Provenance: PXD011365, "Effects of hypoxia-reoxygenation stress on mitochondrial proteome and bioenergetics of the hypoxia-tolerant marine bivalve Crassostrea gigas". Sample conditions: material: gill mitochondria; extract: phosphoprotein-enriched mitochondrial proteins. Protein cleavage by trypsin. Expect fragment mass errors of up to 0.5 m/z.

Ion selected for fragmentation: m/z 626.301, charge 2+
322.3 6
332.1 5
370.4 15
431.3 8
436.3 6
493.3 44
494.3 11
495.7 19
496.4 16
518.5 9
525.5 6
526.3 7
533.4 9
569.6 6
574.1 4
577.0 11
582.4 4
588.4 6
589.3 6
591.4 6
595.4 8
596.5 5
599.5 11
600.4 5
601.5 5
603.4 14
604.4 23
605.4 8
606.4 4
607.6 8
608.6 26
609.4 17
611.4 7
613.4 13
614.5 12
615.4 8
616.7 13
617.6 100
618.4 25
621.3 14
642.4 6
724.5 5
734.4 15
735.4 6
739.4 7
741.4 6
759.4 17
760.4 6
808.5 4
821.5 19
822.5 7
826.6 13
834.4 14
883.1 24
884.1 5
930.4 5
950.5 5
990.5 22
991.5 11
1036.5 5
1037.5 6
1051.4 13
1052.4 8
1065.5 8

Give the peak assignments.
y2 +FR = 322.3 | y3 +N = 436.3 | y4 +G = 493.3 | y5 +Q = 621.3 | y6 +I = 734.4 | y7 +S = 821.5 | y8 +E = 950.5 | y9 +D = 1065.5 | y9^2 = 533.4 | y10^2 +S = 577.0 | b4 = 431.3 | b7 +SIQ = 759.4 | b9 +GN = 930.4 | b7-H2O = 741.4 | prec-H2O^2 = 617.6 | y4+i = 494.3 | y6+i = 735.4 | b7+i = 760.4 | y7+i = 822.5

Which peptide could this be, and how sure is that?
VSDESIQGNFR
How sure: 0.99